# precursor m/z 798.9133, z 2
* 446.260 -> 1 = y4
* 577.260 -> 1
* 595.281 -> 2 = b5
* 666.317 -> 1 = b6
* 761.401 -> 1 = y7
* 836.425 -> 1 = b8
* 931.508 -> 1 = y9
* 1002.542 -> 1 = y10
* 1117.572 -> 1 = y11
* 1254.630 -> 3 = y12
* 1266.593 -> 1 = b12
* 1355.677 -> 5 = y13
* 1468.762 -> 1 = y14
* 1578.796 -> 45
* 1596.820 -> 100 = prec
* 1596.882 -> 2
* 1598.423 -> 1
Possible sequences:
  QLTHDAGLTVDDIAK (confidence 0.90)
Modified residues: none; Formula: C68H113N19O25; Error: -2.2 ppm; Intensity explained: 71%; Protein match: Glycine dehydrogenase (decarboxylating) (gcvP, B2UNH4); Position in protein: 804-818; Neutral mass: 1595.812 Da; Residues whose order the peaks leave open: G7-L8, T9-D11, I13-K15

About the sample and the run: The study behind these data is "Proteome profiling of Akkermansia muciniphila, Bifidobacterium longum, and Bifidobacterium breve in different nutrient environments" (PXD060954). The sample analysed here came from Akkermansia muciniphila ATCC BAA-835. Conditions of this sample: strain: ATCC BAA-835; treatment: monoculture; medium: BHI base medium; material: cell pellet; time: 24 h. The enzyme used for digestion was trypsin. Data were collected on timsTOF Pro.